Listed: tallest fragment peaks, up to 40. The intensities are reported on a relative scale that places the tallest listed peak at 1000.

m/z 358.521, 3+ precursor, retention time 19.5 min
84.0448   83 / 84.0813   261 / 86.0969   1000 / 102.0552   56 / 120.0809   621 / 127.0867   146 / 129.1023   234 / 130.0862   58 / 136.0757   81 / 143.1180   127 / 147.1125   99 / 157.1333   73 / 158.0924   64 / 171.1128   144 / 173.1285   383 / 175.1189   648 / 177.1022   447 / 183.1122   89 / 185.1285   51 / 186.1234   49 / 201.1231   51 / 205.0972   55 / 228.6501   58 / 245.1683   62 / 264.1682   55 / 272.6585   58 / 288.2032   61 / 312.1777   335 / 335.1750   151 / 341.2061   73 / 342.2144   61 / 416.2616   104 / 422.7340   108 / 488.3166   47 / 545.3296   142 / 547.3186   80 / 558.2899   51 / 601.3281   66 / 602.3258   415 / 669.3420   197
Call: GFSLGGKDHR
Confidence: high
Modifications: none
Elemental formula: C46H72N16O14
Calculated monoisotopic mass: 1072.5414 Da
Explained intensity: 67%
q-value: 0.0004
Taxon: Dreissena polymorpha
Observed mass: 1072.541 Da
Residues whose order the peaks leave open: G1-F2, S3-L4, G5-D8
Ion assignments: L/I immonium (86.0969); y1 (175.1189); F immonium (120.0809); a2 (177.1022); internal-SL-CO (173.1285); y2 (312.1777); K-NH3 immonium (84.0813); y6 (669.3420); y6^2 (335.1750); internal-LG (171.1128); internal-LG-CO (143.1180); internal-SL-H2O (183.1122); y1-NH3 (158.0924); b2 (205.0972); internal-SL (201.1231); internal-GK (186.1234)

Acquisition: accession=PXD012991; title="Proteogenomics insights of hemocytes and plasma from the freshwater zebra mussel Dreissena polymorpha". organism=Dreissena polymorpha. Digestion: trypsin. The experiment used Q Exactive as its mass spectrometer.